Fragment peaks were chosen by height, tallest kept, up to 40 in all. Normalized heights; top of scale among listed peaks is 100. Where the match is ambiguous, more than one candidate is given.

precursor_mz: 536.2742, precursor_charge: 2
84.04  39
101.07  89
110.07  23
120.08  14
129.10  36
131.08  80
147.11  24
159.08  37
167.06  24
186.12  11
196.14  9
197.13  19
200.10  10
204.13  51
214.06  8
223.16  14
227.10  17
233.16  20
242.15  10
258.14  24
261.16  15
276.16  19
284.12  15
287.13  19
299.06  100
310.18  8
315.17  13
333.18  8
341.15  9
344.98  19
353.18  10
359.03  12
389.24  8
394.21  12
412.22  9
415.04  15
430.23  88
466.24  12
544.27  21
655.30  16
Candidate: SAQLQNPEGK
Est. probability: 0.99
Modified residues: none
Formula: C44H74N14O17
Theoretical neutral mass: 1070.5356 Da
Precursor error: -1.7 ppm
Intensity explained: 57%
Cleavages seen: 7 of 9
From protein: Ribonucleoside-diphosphate reductase small chain 2 (RNR4, P49723)
Protein positions: 105-114
Protein's organism: Saccharomyces cerevisiae
Neutral mass: 1070.534 Da
Peptide ends: one end was not made by the enzyme
Order not fixed by the main ion series: S1-A2, L4-Q5
Identified fragments: 147.11 is y1 | 204.13 is y2 | 333.18 is y3 | 430.23 is y4 | 544.27 is y5 | 159.08 is b2 | 287.13 is b3 | 129.10 is y1-H2O | 186.12 is y2-H2O | 315.17 is y3-H2O | 412.22 is y4-H2O | 655.30 is y6-NH3 | 131.08 is a2 | 284.12 is PEG internal | 341.15 is NPE internal | 84.04 is Imm-E-H2O | 101.07 is Imm-Q

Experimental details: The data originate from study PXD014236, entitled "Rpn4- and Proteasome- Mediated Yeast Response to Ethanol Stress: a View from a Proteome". Biological source: Saccharomyces cerevisiae. Baker's yeast strains (wild type, RPN4 deletion, and reduced-proteasome PRE1 promoter mutant) were exposed briefly to ethanol. The proteomes were compared to see how the ubiquitin-proteasome system and Rpn4 shape the ethanol stress response. Sample details: medium: YPD. Proteins were proteolysed with trypsin. Run on Q Exactive HF.